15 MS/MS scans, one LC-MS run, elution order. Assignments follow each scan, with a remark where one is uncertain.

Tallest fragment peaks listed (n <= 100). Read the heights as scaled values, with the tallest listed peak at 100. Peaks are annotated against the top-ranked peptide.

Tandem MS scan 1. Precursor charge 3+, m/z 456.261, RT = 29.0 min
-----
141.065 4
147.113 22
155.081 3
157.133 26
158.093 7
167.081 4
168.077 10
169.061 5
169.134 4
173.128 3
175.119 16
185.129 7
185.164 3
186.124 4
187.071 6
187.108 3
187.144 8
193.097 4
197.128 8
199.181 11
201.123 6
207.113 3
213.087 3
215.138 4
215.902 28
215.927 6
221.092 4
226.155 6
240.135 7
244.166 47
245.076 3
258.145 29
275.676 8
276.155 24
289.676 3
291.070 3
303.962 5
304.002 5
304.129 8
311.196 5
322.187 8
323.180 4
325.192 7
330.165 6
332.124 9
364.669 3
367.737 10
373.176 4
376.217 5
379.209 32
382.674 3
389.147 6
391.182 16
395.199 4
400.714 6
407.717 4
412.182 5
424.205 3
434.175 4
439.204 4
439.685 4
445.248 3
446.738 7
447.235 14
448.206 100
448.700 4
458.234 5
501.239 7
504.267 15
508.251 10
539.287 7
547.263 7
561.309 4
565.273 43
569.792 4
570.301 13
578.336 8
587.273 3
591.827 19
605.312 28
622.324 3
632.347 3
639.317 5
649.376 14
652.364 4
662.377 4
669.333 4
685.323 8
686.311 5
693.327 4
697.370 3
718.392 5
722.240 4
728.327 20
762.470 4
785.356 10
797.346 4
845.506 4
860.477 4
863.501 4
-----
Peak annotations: 147.11 (y1 +K), 276.16 (y2 +E), 391.18 (y3 +D), 504.27 (y4 +I), 605.31 (y5 +T), 718.39 (y6 +L), 860.48 (y8 +AA), 591.83 (y10(2+) +HK(cam)), 185.13 (b2 +AL), 322.19 (b3 +H), 578.34 (b5 +K(cam)A), 289.68 (b5(2+)), 649.38 (b6 +A), 325.19 (b6(2+)), 762.47 (b7 +L), 863.50 (b8 +T), 258.15 (y2-18), 373.18 (y3-18), 561.31 (b5-17), 632.35 (b6-17), 845.51 (b8-18), 157.13 (a2), 330.17 (internal TID)
Proposed sequence: ALHK(cam)AALTIDEK
How sure: 65%
Competing matches: ALH(cam)KAALTIDEK (prob. 10%)
The fragments leave the site open.
Observed mass: 1365.761 Da

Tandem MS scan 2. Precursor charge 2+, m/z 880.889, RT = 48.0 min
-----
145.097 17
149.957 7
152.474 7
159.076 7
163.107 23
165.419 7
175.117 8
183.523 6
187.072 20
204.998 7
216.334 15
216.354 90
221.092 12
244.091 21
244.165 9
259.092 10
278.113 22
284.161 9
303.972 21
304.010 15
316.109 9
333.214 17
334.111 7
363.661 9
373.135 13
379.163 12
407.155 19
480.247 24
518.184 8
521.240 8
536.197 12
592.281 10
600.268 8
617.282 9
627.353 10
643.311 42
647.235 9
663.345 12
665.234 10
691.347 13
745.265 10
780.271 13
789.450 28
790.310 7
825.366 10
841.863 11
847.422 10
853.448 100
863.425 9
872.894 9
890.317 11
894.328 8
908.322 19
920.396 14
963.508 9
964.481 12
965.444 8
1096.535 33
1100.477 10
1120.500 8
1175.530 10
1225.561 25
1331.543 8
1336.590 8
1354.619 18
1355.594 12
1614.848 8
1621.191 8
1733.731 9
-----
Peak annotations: 480.25 (y4), 643.31 (y5 +Y), 853.45 (y7 +PI), 1096.54 (y9 +DQ), 1225.56 (y10 +E), 1354.62 (y11 +E), 221.09 (b2 +YG), 278.11 (b3 +G), 407.16 (b4 +E), 536.20 (b5 +E), 665.23 (b6 +E), 780.27 (b7 +D), 908.32 (b8 +Q), 964.48 (y8-17), 1336.59 (y11-18), 518.18 (b5-18), 647.24 (b6-18), 890.32 (b8-18), 379.16 (a4), 244.09 (internal GGE), 373.14 (internal EDQ)
Proposed sequence: YGGEEEDQPIYM(diox)AVK
How sure: 85%
Competing matches: n/a
PTMs: dioxidation on M12
Backbone bonds with an ion: 9 of 14
Protein match: Neudesin (NENF, Q1JQA5)
Observed mass: 1759.763 Da

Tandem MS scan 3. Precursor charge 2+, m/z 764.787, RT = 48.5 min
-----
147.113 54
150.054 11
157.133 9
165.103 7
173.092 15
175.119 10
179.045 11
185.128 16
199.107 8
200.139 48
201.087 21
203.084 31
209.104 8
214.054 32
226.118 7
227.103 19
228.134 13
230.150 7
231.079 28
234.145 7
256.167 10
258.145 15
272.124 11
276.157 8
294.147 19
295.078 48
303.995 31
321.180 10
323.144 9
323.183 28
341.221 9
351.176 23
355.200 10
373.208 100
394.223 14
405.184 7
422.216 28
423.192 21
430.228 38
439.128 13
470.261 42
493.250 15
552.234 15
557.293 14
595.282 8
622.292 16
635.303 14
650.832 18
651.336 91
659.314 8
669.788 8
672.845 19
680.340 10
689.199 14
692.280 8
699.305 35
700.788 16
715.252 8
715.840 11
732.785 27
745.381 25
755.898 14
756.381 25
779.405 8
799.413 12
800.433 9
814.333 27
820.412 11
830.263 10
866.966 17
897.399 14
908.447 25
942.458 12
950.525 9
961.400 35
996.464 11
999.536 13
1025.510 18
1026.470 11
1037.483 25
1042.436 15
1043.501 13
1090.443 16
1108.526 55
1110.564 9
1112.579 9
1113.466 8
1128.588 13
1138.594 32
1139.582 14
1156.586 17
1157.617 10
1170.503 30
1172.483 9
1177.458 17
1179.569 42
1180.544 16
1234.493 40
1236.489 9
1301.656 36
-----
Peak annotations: 147.11 (y1 +K), 294.15 (y2 +M(ox)), 423.19 (y3 +E), 552.23 (y4 +E), 699.31 (y5 +F), 814.33 (y6 +D), 961.40 (y7 +F), 1090.44 (y8 +E), 1177.46 (y9 +S), 1234.49 (y10 +G), 295.08 (b2 +MM(diox)), 439.13 (b4 +GS), 715.25 (b6 +EF), 830.26 (b7 +D), 230.15 (y2-64), 405.18 (y3-18), 635.30 (y5-64), 897.40 (y7-64), 1113.47 (y9-64), 1170.50 (y10-64), 732.79 (precursor-64(2+))
Proposed sequence: MM(diox)GSEFDFEEM(ox)K
How sure: 55%
Competing matches: M(diox)MGSEFDFEEM(ox)K (prob. 30%)
The fragments leave the site open.
Protein match: Rab GDP dissociation inhibitor beta (GDI2, P50397)
Observed mass: 1527.559 Da

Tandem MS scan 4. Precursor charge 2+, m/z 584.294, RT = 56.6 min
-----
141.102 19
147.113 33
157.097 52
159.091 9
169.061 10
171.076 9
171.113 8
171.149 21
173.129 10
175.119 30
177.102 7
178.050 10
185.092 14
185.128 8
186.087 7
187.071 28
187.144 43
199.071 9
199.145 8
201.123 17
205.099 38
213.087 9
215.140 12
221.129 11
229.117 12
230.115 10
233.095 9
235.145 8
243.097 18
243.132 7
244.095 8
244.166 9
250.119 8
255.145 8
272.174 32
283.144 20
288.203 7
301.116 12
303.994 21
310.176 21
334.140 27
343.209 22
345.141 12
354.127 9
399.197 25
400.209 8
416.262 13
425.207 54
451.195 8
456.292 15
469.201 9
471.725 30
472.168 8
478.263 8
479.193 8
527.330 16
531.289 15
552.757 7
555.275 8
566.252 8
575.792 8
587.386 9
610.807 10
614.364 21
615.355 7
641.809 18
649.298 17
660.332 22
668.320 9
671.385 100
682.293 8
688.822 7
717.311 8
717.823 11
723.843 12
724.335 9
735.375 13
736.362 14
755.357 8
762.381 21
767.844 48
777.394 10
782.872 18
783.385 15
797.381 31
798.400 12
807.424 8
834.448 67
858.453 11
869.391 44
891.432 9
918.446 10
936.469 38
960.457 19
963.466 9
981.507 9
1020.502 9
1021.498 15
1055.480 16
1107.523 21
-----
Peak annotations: 175.12 (y1 +R), 272.17 (y2 +P), 343.21 (y3 +A), 456.29 (y4 +L), 527.33 (y5 +A), 614.36 (y6 +S), 671.39 (y7 +G), 834.45 (y8 +Y), 981.51 (y9 +F), 187.07 (b2 +EG), 334.14 (b3 +F), 255.15 (y2-17), 1021.50 (y10-17), 169.06 (b2-18), 479.19 (b4-18)
Proposed sequence: EGFYGSALAPR
How sure: 99%
Competing matches: n/a
PTMs: none
Backbone bonds with an ion: 9 of 10
Protein match: Laminin subunit gamma 3 (LAMC3, F1N0T1)
Observed mass: 1166.573 Da

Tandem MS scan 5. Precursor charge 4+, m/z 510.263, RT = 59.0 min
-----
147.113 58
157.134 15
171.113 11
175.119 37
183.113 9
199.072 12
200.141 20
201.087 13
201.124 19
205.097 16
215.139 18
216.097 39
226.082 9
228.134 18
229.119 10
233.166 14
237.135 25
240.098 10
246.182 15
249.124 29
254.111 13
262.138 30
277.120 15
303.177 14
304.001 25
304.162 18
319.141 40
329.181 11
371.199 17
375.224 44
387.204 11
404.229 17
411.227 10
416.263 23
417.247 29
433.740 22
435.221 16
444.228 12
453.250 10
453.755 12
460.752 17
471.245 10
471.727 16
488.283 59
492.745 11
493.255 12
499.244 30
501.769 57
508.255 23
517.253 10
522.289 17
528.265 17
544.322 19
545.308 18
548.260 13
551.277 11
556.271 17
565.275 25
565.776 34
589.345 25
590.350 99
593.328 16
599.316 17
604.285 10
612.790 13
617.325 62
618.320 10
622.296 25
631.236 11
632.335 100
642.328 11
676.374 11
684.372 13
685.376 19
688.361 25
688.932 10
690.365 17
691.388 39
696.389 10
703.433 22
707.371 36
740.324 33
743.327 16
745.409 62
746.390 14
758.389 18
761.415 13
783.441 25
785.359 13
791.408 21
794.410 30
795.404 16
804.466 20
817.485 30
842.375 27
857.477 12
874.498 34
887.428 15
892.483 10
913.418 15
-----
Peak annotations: 147.11 (y1 +K), 262.14 (y2 +D), 375.22 (y3 +L), 522.29 (y4 +F), 593.33 (y5 +A), 707.37 (y6 +N), 794.41 (y7 +S), 517.25 (b4), 758.39 (b6 +LQ), 887.43 (b7 +E), 444.23 (b7(2+)), 508.26 (b8(2+) +Q), 565.28 (b9(2+) +N), 499.24 (b4-18), 435.22 (b7-18(2+)), 556.27 (b9-18(2+)), 215.14 (a2), 565.78 (b9(2+)+i)
Proposed sequence: ELHHLQEQNLSNAFLDK with an M+2 precursor
How sure: 99%
Competing matches: n/a
PTMs: none
Backbone bonds with an ion: 12 of 16
Protein match: ferroxidase (CP, A0AAA9T0U0)
Observed mass: 2037.023 Da (M+2 peak)

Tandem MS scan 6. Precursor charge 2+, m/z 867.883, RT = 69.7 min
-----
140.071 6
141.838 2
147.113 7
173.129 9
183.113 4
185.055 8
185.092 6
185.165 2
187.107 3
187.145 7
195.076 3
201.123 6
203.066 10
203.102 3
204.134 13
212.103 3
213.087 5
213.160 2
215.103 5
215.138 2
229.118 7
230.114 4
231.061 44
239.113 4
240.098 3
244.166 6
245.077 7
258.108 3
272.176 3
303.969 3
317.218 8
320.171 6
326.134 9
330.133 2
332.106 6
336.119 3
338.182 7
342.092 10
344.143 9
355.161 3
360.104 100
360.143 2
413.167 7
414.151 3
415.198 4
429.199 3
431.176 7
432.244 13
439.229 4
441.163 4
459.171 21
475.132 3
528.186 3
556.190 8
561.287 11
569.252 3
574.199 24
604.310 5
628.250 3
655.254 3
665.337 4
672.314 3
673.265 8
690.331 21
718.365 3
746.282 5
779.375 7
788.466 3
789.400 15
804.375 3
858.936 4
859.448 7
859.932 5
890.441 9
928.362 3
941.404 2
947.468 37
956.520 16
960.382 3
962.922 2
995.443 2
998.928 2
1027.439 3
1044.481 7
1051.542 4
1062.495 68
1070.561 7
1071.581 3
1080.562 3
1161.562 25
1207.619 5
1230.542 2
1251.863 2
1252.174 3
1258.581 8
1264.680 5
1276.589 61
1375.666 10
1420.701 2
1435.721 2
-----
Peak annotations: 147.11 (y1 +K), 204.13 (y2 +G), 317.22 (y3 +L), 432.24 (y4 +D), 561.29 (y5 +E), 690.33 (y6 +E), 789.40 (y7 +V), 890.44 (y8 +T), 947.47 (y9 +G), 1062.50 (y10 +D), 1161.56 (y11 +V), 1276.59 (y12 +D), 1375.67 (y13 +V), 231.06 (b2 +DD), 360.10 (b3 +E), 459.17 (b4 +V), 574.20 (b5 +D), 673.27 (b6 +V), 187.11 (y2-17), 672.31 (y6-18), 1044.48 (y10-18), 1258.58 (y12-18), 342.09 (b3-18), 441.16 (b4-18), 556.19 (b5-18), 655.25 (b6-18), 203.07 (a2), 332.11 (a3), 431.18 (a4), 173.13 (internal TV-28), 183.11 (internal TV-18), 201.12 (internal TV), 215.10 (internal VD), 229.12 (internal EV), 245.08 (internal DE), 326.13 (internal DEV-18), 344.14 (internal DEV), 429.20 (internal VDVD)
Proposed sequence: DDEVDVDGTVEEDLGK
How sure: 99%
Competing matches: n/a
PTMs: none
Backbone bonds with an ion: 14 of 15
Protein match: Endoplasmin (HSP90B1, Q95M18)
Observed mass: 1733.751 Da

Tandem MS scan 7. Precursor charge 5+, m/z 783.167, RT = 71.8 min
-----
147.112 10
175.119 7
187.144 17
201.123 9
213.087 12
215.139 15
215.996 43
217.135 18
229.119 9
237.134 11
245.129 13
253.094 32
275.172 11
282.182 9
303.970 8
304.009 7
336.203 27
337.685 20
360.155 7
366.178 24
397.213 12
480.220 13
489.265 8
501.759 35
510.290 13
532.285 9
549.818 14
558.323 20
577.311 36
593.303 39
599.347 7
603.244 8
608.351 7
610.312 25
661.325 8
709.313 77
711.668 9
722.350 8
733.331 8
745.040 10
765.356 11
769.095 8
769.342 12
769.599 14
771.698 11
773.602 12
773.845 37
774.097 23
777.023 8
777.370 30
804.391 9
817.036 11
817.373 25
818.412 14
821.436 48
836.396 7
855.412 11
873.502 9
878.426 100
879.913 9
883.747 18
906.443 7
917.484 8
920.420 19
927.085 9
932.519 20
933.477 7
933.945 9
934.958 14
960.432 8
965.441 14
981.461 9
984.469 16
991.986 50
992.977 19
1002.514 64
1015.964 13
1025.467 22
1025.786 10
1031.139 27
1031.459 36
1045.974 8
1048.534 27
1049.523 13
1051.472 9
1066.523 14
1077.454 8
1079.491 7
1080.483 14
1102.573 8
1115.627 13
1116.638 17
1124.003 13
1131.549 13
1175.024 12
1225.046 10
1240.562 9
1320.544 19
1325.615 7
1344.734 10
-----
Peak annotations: 175.12 (y1 +R), 733.33 (y7), 965.44 (y18(2+)), 1015.96 (y19(2+) +T), 1080.48 (y20(2+) +E), 1124.00 (y21(2+) +S), 1225.05 (y23(2+) +TT), 817.04 (y23(3+)), 883.75 (y25(3+) +SL), 960.43 (y27(3+) +TE), 1031.14 (y29(3+) +PD), 237.13 (b2 +VH), 336.20 (b3 +V), 217.14 (b4(2+) +P), 577.31 (b6 +SG), 337.69 (b7(2+) +P), 821.44 (b8 +F), 991.99 (b19(2+)), 1079.49 (b31(3+)), 360.16 (internal FPD), 817.37 (y23(3+)+i)
Proposed sequence: VHVPSGPFPDTESLTTSETGN(deam)SDISRHESLGSPMGER
How sure: 25%
Competing matches: n/a
Observed mass: 3910.799 Da

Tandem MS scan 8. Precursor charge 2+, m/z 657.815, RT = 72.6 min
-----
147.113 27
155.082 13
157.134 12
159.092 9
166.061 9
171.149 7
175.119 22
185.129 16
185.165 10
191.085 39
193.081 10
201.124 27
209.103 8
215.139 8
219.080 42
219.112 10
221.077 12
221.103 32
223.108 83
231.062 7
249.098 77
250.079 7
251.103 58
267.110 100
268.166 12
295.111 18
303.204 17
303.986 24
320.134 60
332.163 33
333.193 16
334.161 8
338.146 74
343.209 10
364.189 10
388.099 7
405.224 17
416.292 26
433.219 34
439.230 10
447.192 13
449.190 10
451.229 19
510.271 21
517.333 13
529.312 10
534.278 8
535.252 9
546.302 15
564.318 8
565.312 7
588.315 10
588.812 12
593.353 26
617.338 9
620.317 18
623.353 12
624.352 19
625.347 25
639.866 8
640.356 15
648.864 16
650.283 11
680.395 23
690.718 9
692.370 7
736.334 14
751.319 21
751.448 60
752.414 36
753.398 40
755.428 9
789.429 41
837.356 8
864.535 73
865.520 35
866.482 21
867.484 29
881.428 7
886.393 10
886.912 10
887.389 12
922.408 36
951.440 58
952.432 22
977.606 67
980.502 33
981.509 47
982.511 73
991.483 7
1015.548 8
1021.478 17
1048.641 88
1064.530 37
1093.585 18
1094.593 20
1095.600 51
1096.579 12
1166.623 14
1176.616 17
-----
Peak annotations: 147.11 (y1 +K), 333.19 (y2 +W), 535.25 (y4 +SD), 650.28 (y5 +D), 751.32 (y6 +T), 951.44 (y8 +SL), 1064.53 (y9 +L), 251.10 (b2 +SY), 364.19 (b3 +L), 546.30 (b5-18), 223.11 (a2), 159.09 (imm. W)
Proposed sequence: SYLSLTDSDWK
How sure: 90%
Competing matches: n/a
PTMs: none
Backbone bonds with an ion: 7 of 10
Observed mass: 1313.615 Da

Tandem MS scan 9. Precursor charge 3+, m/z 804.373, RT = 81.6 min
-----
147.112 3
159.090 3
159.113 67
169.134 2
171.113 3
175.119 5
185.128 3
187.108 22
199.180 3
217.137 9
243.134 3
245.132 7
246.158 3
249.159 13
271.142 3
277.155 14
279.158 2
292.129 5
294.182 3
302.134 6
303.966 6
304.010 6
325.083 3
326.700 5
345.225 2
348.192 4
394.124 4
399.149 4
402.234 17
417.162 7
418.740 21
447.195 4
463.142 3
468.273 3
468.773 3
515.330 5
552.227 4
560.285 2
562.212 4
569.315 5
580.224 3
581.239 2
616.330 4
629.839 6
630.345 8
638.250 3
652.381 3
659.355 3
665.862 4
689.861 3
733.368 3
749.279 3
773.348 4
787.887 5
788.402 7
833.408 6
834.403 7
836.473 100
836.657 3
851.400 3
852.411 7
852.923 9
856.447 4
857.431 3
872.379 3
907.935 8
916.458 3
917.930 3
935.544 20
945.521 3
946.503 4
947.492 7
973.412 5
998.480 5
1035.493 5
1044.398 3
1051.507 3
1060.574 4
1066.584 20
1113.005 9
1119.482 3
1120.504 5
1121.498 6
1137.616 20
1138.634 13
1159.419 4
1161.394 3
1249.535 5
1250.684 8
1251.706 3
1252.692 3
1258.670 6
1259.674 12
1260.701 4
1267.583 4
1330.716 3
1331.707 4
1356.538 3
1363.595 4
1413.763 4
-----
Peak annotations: 175.12 (y1 +R), 246.16 (y2 +A), 345.23 (y3 +V), 515.33 (y5 +AV), 652.38 (y6 +H), 326.70 (y6(2+)), 836.47 (y8 +PS), 418.74 (y8(2+)), 935.54 (y9 +V), 468.27 (y9(2+)), 1066.58 (y10 +M), 1137.62 (y11 +A), 569.32 (y11(2+)), 1250.68 (y12 +L), 1413.76 (y13 +Y), 916.46 (y16(2+) +Q(deam)EC(cam)), 1113.01 (y19(2+) +DDY), 187.11 (b2 +SV), 302.13 (b3 +D), 417.16 (b4 +D), 580.22 (b5 +Y), 1161.39 (b9), 907.94 (y16-17(2+)), 399.15 (b4-18), 562.21 (b5-18), 159.11 (a2), 552.23 (a5), 171.11 (internal AV), 185.13 (internal LA), 249.16 (internal YL-28), 277.16 (internal YL), 348.19 (internal YLA), 394.12 (internal DDY)
Proposed sequence: SVDDYQ(deam)EC(cam)YLAMVPSHAVVAR
How sure: 60%
Competing matches: n/a
Observed mass: 2410.097 Da

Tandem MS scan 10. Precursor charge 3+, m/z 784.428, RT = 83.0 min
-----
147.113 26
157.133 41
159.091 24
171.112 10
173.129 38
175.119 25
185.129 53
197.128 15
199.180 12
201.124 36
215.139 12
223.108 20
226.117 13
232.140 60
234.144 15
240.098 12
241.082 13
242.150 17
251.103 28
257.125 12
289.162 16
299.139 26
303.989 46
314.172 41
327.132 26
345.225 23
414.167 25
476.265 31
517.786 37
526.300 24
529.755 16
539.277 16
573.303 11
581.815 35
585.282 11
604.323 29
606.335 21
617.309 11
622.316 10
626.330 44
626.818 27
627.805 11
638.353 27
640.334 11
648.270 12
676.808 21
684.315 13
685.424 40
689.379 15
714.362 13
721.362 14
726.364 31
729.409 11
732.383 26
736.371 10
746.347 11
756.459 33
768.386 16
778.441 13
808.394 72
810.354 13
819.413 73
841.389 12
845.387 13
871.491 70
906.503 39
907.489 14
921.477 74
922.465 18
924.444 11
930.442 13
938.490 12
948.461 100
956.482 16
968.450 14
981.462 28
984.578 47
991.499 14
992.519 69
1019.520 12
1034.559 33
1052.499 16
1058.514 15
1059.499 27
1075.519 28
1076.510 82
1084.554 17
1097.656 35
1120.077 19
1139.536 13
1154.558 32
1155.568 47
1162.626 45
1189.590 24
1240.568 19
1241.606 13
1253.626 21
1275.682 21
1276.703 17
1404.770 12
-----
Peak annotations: 147.11 (y1 +K), 234.14 (y2 +S), 685.42 (y6), 756.46 (y7 +A), 871.49 (y8 +D), 984.58 (y9 +L), 1097.66 (y10 +L), 906.50 (y17(2+)), 185.13 (b2 +LA), 314.17 (b3 +E), 539.28 (b5 +PQ), 640.33 (b6 +T), 768.39 (b7 +Q), 1154.56 (b11), 1253.63 (b12 +V), 622.32 (b6-18), 808.39 (b8-17), 157.13 (a2), 1155.57 (b11+i)
Proposed sequence: LAEPQTQGNSQVLLDAPIQLSK with an M+1 precursor
How sure: 99%
Competing matches: n/a
PTMs: none
Backbone bonds with an ion: 13 of 21
Protein match: ATP-binding cassette sub-family F member 3 (ABCF3, A4FUE2)
Observed mass: 2350.262 Da (M+1 peak)

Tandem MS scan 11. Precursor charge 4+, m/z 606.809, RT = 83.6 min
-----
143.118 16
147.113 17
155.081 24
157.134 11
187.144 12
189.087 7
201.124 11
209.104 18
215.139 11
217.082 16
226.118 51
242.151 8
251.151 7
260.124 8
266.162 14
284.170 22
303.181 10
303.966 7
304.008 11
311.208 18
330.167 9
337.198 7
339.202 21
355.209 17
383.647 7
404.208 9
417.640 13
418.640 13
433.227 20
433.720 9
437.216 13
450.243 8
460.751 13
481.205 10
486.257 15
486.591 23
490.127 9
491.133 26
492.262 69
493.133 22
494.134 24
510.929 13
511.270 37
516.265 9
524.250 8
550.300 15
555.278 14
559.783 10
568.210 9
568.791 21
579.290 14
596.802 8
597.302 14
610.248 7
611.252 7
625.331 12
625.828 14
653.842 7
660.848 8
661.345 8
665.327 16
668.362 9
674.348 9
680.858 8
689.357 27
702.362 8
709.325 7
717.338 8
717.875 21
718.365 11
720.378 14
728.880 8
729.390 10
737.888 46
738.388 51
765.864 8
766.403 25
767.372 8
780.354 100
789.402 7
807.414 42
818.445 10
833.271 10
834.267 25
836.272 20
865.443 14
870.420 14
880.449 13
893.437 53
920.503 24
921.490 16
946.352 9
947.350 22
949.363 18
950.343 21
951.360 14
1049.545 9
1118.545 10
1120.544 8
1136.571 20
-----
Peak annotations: no assignments
Proposed sequence: not identified
Observed mass: 2423.207 Da

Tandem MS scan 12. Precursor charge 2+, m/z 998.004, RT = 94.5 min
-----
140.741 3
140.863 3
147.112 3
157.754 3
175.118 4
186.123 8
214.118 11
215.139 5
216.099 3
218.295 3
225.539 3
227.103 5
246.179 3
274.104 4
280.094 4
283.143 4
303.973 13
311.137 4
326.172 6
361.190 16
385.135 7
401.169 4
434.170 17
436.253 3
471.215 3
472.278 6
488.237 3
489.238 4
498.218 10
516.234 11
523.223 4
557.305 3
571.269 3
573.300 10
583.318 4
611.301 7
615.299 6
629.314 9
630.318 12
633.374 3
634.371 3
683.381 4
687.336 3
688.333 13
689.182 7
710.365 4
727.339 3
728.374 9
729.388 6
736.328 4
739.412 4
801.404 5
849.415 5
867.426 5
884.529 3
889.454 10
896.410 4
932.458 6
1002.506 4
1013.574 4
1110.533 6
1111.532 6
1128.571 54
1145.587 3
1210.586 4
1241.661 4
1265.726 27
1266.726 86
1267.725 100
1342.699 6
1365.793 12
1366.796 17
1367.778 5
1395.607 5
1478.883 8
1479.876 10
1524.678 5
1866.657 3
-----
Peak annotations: 147.11 (y1 +K), 573.30 (y6), 688.33 (y7 +N(deam)), 801.40 (y8 +I), 932.46 (y9 +M), 1128.57 (y11 +PV), 1241.66 (y12 +L), 1342.70 (y13 +T), 214.12 (b2 +NV), 361.19 (b3 +F), 867.43 (b7), 1111.53 (y11-17), 736.33 (b6-18), 849.42 (b7-18), 186.12 (a2)
Proposed sequence: NVFYETLPVMIN(deam)GNGPTK
How sure: 90%
Competing matches: n/a
PTMs: deamidation on N12
Backbone bonds with an ion: 10 of 17
Protein match: Procollagen-lysine,2-oxoglutarate 5-dioxygenase 2 (PLOD2, A7MB83)
Observed mass: 1993.993 Da

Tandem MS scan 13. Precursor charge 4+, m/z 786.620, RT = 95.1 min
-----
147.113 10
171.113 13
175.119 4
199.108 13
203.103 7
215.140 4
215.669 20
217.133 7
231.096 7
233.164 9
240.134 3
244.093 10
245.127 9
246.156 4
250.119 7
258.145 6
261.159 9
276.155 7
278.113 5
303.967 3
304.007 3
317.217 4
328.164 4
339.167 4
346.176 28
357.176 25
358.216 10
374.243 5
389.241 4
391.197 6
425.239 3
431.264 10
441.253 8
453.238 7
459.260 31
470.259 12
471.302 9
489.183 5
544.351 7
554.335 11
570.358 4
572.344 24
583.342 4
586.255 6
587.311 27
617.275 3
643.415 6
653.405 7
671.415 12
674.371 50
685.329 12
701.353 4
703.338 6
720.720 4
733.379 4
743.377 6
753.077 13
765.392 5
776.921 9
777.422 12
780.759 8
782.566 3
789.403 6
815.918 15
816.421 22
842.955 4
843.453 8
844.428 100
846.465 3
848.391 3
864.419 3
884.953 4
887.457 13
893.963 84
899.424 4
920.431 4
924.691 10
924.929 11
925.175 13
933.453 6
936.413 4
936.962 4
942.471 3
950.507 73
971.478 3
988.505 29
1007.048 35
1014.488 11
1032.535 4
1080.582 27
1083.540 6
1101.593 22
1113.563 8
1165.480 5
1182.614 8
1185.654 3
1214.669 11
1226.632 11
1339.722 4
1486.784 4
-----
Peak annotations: 489.18 (y4), 617.28 (y5 +K), 843.45 (y7 +LI), 743.38 (y13(2+)), 586.26 (b5), 685.33 (b6 +V), 848.39 (b7 +Y), 1165.48 (b10 +SDD), 936.41 (b16(2+)), 357.18 (y6-17(2+)), 815.92 (y14-18(2+)), 816.42 (y14-18(2+)+i)
Proposed sequence: ERDNAVYSDDIDTYITFSGHLIKPEED with an M+1 precursor
How sure: 75%
Competing matches: n/a
Observed mass: 3142.451 Da (M+1 peak)

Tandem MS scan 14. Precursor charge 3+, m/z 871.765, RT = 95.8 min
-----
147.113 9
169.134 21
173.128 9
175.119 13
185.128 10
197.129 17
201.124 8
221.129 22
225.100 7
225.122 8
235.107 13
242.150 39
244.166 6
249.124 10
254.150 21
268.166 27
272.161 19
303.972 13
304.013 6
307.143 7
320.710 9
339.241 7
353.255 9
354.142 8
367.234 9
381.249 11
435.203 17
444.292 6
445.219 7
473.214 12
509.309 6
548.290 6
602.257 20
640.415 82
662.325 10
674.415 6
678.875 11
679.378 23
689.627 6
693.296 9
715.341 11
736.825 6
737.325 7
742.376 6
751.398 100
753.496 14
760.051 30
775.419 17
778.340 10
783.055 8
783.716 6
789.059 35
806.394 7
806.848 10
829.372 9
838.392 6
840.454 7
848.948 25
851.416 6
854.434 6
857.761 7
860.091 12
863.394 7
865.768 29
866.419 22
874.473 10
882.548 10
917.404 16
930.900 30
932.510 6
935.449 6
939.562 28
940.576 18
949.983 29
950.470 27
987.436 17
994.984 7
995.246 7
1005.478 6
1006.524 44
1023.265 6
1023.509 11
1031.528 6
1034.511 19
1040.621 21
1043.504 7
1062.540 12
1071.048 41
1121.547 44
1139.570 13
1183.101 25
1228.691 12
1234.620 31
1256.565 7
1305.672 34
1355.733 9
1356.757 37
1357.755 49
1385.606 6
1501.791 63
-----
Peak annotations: no assignments
Proposed sequence: no peptide assigned
Observed mass: 2612.273 Da

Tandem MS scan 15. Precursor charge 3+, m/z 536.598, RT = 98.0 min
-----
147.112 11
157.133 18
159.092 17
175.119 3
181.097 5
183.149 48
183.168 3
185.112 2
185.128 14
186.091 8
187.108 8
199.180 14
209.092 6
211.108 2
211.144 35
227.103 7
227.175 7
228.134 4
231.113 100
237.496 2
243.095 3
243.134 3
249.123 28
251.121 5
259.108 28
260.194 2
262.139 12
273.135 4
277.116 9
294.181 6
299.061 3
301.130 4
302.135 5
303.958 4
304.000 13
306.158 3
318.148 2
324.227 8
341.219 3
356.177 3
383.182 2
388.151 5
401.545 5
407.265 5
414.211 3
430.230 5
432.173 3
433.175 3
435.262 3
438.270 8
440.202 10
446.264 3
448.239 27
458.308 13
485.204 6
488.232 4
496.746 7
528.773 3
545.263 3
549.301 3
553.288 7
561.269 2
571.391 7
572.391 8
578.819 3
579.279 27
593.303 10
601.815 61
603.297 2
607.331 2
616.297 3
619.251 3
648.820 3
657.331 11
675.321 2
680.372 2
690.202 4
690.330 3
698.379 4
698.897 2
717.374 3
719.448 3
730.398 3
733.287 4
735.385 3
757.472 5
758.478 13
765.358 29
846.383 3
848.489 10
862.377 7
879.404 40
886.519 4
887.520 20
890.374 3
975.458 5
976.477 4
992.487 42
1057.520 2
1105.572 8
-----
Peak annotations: 147.11 (y1 +K), 262.14 (y2 +D), 448.24 (y3 +K(cm)), 579.28 (y4 +M), 765.36 (y5 +W), 383.18 (y5(2+)), 879.40 (y6 +N), 440.20 (y6(2+)), 992.49 (y7 +L), 496.75 (y7(2+)), 1105.57 (y8 +L), 553.29 (y8(2+)), 601.82 (y9(2+) +P), 401.55 (y9(3+)), 277.12 (b2 +EF), 616.30 (b5 +EPL), 430.23 (y3-18), 561.27 (y4-18), 862.38 (y6-17), 975.46 (y7-17), 488.23 (y7-17(2+)), 593.30 (y9-17(2+)), 657.33 (y10-18(2+)), 259.11 (b2-18), 388.15 (b3-18), 485.20 (b4-18), 249.12 (a2), 183.15 (internal PL-28), 199.18 (internal LL-28), 209.09 (internal EP-18), 211.14 (internal PL), 227.10 (internal EP), 227.18 (internal LL), 228.13 (internal LN), 273.14 (internal NW-28), 301.13 (internal NW), 302.14 (internal K(cm)D), 318.15 (internal MK(cm)), 324.23 (internal PLL), 341.22 (internal LLN), 414.21 (internal LNW), 433.18 (internal MK(cm)D), 438.27 (internal PLLN), 619.25 (internal WMK(cm)D), 159.09 (imm. W)
Proposed sequence: EFEPLLNWMK(cm)DK
How sure: 75%
Competing matches: n/a
Observed mass: 1606.772 Da

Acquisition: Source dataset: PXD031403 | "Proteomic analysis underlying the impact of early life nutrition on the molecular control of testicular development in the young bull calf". Organism: Bos taurus. Recorded for this sample: material: testes parenchyma. Protein cleavage by trypsin. Precursors were fragmented using HCD; instrument: Q Exactive.